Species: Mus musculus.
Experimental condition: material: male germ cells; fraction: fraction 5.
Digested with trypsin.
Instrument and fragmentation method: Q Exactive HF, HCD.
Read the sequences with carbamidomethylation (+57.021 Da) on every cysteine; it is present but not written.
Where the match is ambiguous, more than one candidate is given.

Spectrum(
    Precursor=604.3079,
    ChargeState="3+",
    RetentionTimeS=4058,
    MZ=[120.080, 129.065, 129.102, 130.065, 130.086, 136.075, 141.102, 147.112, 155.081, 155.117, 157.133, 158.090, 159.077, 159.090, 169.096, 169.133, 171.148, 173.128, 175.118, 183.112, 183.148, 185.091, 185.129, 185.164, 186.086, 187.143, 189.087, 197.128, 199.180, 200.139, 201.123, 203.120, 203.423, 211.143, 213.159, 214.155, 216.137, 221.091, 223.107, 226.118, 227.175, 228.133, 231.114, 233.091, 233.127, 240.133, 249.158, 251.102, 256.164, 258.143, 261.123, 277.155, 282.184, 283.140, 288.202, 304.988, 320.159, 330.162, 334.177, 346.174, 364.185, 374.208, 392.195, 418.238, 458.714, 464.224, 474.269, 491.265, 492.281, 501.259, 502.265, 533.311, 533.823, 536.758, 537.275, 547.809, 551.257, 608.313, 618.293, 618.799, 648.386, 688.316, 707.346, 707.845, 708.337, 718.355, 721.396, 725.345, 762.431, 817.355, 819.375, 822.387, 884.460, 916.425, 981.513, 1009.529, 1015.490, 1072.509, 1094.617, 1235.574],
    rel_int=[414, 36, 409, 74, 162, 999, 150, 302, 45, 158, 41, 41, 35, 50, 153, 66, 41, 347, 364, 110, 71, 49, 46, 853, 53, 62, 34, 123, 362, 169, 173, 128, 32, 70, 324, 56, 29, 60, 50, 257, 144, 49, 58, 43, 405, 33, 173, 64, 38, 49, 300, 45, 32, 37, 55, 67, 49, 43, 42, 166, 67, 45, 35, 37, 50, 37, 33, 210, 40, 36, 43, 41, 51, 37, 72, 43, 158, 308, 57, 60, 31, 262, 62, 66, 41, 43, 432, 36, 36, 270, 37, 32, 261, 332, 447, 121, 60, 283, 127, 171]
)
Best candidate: VLYSLYGVVEHSGTMR
Match confidence: 99%
Elemental formula: C81H127N21O24S
Calculated monoisotopic mass: 1809.9084 Da
Cleavages seen: 11 of 15
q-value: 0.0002
Organism: Mus musculus
Labelled peaks: imm(Y) = 136.075 | y1-17 = 158.090 | y1 = 175.118 | a2 = 185.164 | b2 = 213.159 | GVV internal = 256.164 | YGV internal = 320.159 | LYG internal = 334.177 | LYS-18 internal = 346.174 | LYS internal = 364.185 | y8(2+) = 458.714 | y4 = 464.224 | y10(2+) = 536.758 | y5 = 551.257 | y11(2+) = 618.293 | y11(2+) 13C = 618.799 | y6 = 688.316 | y13(2+) = 718.355 | b6-18 = 721.396 | y7 = 817.355 | y8 = 916.425 | y9 = 1015.490 | y10 = 1072.509 | y11 = 1235.574